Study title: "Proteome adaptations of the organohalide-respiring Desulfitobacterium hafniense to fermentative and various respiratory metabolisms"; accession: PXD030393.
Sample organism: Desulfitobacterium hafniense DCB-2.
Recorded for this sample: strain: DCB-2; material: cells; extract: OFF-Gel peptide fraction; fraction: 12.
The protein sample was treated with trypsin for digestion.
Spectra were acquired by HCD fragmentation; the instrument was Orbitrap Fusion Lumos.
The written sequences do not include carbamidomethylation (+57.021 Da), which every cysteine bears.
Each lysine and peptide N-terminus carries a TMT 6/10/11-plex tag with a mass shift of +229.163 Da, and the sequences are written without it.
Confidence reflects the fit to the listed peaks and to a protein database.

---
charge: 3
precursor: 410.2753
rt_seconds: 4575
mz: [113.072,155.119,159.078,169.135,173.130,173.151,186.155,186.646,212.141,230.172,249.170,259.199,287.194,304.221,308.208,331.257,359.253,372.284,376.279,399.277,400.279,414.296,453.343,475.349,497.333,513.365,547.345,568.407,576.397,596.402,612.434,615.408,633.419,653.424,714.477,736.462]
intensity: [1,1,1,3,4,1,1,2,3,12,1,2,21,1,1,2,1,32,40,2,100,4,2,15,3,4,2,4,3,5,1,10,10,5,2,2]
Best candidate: GIPVGTVK (99%)
Monoisotopic mass: 1227.7957 Da; Cleavages seen: 7 of 7; Protein: Citryl-CoA lyase (Dhaf_3086, B8G048); Position in protein: 116-123; Organism: Desulfitobacterium hafniense; Measured neutral mass: 1227.804 Da; Order taken from the database: none
Assigned peaks:
159.078	internal-GT
230.172	cleaved tag
259.199	a(1)
287.194	b(1)
308.208	y(4)-H2O²⁺
359.253	y(1)-NH3
372.284	a(2)
376.279	y(1)
400.279	b(2)
475.349	y(2)
497.333	b(3)
568.407	a(4)
576.397	y(3)
596.402	b(4)
615.408	y(4)-H2O
633.419	y(4)
653.424	b(5)
714.477	y(5)-H2O
736.462	b(6)-H2O